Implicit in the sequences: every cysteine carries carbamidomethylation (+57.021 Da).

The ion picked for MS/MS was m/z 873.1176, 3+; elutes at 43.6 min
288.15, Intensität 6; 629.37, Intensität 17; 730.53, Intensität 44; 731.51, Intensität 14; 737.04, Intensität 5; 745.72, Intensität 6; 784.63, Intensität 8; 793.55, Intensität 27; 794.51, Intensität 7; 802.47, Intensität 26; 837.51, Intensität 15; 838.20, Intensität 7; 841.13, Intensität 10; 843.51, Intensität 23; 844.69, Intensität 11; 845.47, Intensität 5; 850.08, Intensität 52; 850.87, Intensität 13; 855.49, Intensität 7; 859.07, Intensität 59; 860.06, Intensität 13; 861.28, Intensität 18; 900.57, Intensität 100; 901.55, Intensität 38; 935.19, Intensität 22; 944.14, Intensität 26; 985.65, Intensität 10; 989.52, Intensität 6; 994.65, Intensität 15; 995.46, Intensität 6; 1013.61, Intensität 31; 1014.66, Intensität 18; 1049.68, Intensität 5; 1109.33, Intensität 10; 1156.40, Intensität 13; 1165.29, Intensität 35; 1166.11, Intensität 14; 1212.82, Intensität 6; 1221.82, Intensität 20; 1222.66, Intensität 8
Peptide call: KLDTDTWEDGTN[Deamidated]GGLLGITDLLLR, 0.45; or KLDTDTWEDGTNGGLLGITDLLLR with an M+1 precursor, 0.30
A deamidated peptide is hard to tell from a heavier isotope of the unmodified one.
Fragment matches (best match): 288.15 -> y2; 629.37 -> y5; 730.53 -> y6; 731.51 -> y6 iso1; 843.51 -> y7; 844.69 -> y7 iso1; 859.07 -> b16++; 900.57 -> y8; 901.55 -> y8 iso1; 989.52 -> b8; 1013.61 -> y9; 1014.66 -> y9 iso1; 1109.33 -> b21++; 1165.29 -> b22++

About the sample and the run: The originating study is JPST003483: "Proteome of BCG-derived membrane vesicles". The biological material was derived from Mycobacterium tuberculosis variant bovis BCG. The sample: strain: BCG; material: membrane vesicles; extract: SDS-PAGE in-gel tryptic digest. The sample was digested using trypsin. Source instrument: LTQ Orbitrap Velos Pro. MS2 resolution: low (0.5 m/z tolerance).